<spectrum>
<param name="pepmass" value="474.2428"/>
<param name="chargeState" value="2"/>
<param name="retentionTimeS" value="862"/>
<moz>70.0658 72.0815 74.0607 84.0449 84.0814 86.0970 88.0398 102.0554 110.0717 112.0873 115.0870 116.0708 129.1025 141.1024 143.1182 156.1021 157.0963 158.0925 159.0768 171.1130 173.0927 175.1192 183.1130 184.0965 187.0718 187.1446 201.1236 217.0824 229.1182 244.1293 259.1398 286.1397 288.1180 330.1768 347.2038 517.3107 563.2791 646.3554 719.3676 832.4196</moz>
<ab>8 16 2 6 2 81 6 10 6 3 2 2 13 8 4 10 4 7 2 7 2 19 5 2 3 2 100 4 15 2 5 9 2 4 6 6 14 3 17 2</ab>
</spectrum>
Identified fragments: {"y1": 175.1192, "y3": 347.2038, "y5": 563.2791, "y7": 719.3676, "b2": 229.1182, "b3": 286.1397, "y1-17": 158.0925, "y2-17": 259.1398, "y3-17": 330.1768, "a1": 88.0398, "a2": 201.1236, "internal GV-28": 129.1025, "internal IG-28": 143.1182, "internal GV": 157.0963, "internal IG": 171.1130, "internal AT": 173.0927, "internal SE": 217.0824, "internal GVS": 244.1293, "internal SEA": 288.1180, "V immonium": 72.0815, "T immonium": 74.0607, "E-18 immonium": 84.0449, "L/I immonium": 86.0970, "E immonium": 102.0554, "R-17 immonium": 112.0873}
ID: DIGVSEATR
Estimated probability: 98%
Calculated mass: 946.4720 Da; Error: -1.0 ppm; Backbone bonds with an ion: 5 of 8; Neutral mass: 946.471 Da; Peptide ends: one end was not made by the enzyme

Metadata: For digestion, trypsin was used. Precursors were fragmented using HCD.